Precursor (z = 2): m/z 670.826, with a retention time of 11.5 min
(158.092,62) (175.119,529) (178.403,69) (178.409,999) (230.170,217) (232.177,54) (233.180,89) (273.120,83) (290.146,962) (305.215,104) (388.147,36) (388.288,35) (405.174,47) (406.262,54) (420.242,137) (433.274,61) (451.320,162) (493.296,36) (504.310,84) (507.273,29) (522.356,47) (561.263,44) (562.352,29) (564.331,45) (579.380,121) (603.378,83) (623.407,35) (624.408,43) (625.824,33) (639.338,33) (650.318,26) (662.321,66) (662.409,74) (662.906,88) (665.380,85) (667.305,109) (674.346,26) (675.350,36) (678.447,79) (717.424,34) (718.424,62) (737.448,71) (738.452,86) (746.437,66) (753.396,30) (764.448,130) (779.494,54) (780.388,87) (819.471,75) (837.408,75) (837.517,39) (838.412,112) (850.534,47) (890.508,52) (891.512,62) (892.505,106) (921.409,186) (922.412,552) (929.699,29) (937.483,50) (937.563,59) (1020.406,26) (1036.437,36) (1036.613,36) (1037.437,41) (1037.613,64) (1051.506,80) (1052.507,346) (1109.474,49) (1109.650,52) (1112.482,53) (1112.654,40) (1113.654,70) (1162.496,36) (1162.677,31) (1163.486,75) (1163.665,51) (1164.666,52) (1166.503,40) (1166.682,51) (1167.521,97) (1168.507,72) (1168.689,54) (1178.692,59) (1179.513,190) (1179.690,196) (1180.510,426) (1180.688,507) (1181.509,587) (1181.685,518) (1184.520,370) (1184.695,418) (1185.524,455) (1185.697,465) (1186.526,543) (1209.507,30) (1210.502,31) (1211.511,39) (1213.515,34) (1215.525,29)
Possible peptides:
1. (+304.21)-DSC(+57.02)IGVDDR, 0.99
Molecular formula: C47[13C]7H90N14[15N]2O21S
Calculated monoisotopic mass: 1339.6363 Da
Explained intensity: 19%
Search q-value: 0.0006
Source protein: SPRY domain-containing protein 4 (SPRYD4, Q8WW59)
Fragment ions: 158.092 (y1-NH3+), 175.119 (y1+), 273.120 (y2-NH3+), 290.146 (y2+), 305.215 (whole tag), 388.147 (y3-NH3+), 405.174 (y3+), 420.242 (b1+), 507.273 (b2+), 561.263 (y5+), 667.305 (b3+), 674.346 (y6+), 780.388 (b4+), 837.408 (b5+), 921.409 (y8+), 1051.506 (b7+)

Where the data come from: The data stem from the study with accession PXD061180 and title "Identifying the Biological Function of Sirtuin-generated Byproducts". The biological source of the sample is Homo sapiens. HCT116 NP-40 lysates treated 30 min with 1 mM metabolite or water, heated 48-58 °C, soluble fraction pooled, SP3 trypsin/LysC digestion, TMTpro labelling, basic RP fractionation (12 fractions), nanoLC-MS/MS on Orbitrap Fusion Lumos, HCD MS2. Digest: trypsin. The instrument was Orbitrap Fusion Lumos, and the fragmentation method was HCD.